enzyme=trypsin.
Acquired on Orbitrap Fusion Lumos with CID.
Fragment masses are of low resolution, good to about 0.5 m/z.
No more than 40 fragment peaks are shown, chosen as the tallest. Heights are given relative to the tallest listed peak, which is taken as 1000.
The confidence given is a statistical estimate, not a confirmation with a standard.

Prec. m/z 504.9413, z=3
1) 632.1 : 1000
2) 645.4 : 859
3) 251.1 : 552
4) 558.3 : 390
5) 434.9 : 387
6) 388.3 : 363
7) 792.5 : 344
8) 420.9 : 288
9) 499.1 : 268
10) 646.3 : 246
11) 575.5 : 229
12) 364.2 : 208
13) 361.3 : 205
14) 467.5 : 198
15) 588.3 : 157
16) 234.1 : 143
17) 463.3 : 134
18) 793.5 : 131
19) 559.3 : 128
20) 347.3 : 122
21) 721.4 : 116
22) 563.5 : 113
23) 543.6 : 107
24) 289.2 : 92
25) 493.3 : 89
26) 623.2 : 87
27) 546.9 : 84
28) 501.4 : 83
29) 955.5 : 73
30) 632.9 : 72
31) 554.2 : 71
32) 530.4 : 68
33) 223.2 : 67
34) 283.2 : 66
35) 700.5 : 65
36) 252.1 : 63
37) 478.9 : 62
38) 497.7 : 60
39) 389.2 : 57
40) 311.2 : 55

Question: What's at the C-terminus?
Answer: R, arginine.

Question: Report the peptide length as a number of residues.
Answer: Its length is 13 residues.

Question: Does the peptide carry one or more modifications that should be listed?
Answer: No reportable modification.

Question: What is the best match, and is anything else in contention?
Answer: LHIGHYFGSLVNR
Confidence: almost certain, 99%
Alternatives: none in contention

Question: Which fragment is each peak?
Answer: 223.2 a2 | 251.1 b2 | 289.2 y2 | 361.3 b6^2+ | 364.2 b3 | 388.3 y3 | 389.2 y3 M+1 | 434.9 b7^2+ | 463.3 b8^2+ | 467.5 y12^3+ | 497.7 b9-H2O^2+ | 499.1 p-H2O^3+ | 501.4 y4 | 530.4 a5 | 546.9 y9^2+ | 554.2 b10-H2O^2+ | 558.3 b5 | 559.3 b5 M+1 | 563.5 b10^2+ | 575.5 y10^2+ | 588.3 y5 | 632.1 y11^2+ | 645.4 y6 | 646.3 y6 M+1 | 700.5 y12^2+ | 721.4 b6 | 792.5 y7 | 793.5 y7 M+1 | 955.5 y8